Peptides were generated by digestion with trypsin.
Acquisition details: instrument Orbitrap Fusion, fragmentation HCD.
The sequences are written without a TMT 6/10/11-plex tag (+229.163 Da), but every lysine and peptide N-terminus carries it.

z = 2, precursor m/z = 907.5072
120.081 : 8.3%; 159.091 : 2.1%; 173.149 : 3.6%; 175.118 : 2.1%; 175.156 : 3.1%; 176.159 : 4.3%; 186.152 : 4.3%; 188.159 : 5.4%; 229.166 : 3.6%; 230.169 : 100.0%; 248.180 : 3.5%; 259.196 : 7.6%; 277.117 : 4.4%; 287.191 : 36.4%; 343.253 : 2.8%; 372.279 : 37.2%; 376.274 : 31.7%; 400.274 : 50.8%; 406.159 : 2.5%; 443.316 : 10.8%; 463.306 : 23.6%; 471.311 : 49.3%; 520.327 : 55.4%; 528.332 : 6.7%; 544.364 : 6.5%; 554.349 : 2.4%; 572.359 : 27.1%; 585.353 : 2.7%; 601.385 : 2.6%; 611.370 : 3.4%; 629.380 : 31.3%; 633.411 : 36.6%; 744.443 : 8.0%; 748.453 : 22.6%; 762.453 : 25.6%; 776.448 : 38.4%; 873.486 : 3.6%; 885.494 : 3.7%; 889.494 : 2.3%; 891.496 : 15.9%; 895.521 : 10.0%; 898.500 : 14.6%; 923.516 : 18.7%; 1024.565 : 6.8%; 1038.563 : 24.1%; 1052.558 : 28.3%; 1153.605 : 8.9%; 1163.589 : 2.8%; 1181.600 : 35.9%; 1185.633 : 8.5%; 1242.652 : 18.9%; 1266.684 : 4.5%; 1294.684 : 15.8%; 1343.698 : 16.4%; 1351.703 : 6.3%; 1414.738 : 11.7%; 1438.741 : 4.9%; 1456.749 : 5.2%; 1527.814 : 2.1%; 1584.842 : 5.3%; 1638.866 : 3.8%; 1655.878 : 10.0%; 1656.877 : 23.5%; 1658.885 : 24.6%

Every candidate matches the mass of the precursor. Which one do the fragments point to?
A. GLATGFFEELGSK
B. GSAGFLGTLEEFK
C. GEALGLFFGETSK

Answer: A

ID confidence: 99%
Matched peaks: 376.27 y1, 463.31 y2, 520.33 y3, 633.41 y4, 762.45 y5, 891.50 y6, 1038.56 y7, 1185.63 y8, 1242.65 y9, 1343.70 y10, 1414.74 y11, 1527.81 y12, 287.19 b1, 400.27 b2, 471.31 b3, 572.36 b4, 629.38 b5, 776.45 b6, 923.52 b7, 1052.56 b8, 1181.60 b9, 1294.68 b10, 1351.70 b11, 1438.74 b12, 744.44 y5-H2O, 873.49 y6-H2O, 554.35 b4-H2O, 611.37 b5-H2O, 1163.59 b9-H2O, 259.20 a1, 372.28 a2, 443.32 a3, 544.36 a4, 601.39 a5, 748.45 a6, 895.52 a7, 1024.57 a8, 1153.61 a9, 1266.68 a10, 898.50 p-H2O²⁺, 277.12 int(FE), 406.16 int(FEE), 120.08 F immonium, 230.17 whole tag